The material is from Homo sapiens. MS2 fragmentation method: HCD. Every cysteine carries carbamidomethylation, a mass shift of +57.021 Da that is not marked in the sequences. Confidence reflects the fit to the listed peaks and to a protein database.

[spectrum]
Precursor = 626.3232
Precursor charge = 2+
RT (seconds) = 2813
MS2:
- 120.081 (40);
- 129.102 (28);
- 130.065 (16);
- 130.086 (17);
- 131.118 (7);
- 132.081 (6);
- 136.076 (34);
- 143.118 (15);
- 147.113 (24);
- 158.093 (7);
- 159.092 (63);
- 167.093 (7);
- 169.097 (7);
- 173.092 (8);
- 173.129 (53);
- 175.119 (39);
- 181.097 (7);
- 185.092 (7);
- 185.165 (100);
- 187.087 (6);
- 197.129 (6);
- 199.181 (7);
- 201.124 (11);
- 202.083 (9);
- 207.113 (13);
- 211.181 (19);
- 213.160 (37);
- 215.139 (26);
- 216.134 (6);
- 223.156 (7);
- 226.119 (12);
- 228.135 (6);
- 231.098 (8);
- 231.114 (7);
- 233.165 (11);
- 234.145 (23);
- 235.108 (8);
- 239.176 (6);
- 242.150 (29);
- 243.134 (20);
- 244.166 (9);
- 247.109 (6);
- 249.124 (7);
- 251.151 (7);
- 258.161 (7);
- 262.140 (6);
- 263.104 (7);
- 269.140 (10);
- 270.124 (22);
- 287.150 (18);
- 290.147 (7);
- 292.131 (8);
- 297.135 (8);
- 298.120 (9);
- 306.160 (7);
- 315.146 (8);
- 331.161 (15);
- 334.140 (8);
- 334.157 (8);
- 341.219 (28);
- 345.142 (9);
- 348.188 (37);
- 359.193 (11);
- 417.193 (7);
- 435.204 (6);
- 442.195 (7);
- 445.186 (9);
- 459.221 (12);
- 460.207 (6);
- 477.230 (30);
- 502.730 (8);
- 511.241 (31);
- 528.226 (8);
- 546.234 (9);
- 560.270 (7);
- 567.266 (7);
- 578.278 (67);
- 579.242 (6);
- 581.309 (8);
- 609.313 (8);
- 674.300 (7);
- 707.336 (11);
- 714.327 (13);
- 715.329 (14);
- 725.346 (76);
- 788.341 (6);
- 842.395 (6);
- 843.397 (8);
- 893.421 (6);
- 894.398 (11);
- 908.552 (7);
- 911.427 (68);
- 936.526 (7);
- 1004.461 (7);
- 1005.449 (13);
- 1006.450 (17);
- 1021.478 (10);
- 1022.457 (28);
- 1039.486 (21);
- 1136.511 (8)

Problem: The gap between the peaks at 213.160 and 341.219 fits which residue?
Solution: The interval measures 128.059 and matches glutamine (Q), residue mass 128.059.

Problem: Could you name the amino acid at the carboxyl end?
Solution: Lysine, i.e. K.

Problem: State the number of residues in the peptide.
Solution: 10 amino acid residues.

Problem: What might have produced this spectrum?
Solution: {"VLQWFTENSK": 0.99}

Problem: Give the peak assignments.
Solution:
  185.165 a2
  725.346 y6
  911.427 y7
  578.278 y5
  159.092 W immonium
  120.081 F immonium
  348.188 y3
  213.160 b2
  511.241 y8-H2O²⁺
  477.230 y4
  242.150 internal LQ
  129.102 y1-H2O
  341.219 b3
  1022.457 y8-NH3
  147.113 y1
  234.145 y2
  1039.486 y8
  287.150 internal QW-CO
  130.086 y1-NH3
  331.161 y3-NH3
  459.221 y4-H2O
  707.336 y6-H2O
  894.398 y7-NH3
  1021.478 y8-H2O
  345.142 internal TEN
  202.083 internal NS
  231.098 internal TE
  334.157 internal WF
  315.146 internal QW
  560.270 y5-H2O
  306.160 internal WF-CO
  231.114 internal FT-H2O
  249.124 internal FT
  417.193 internal WFT-H2O
  893.421 y7-H2O
  460.207 y4-NH3
  216.134 y2-H2O
  435.204 internal WFT

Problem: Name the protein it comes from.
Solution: Aminopeptidase N (ANPEP, P15144), residues 958 to 967.

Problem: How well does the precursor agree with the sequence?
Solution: Expected m/z 626.3220; deviation +1.8 ppm.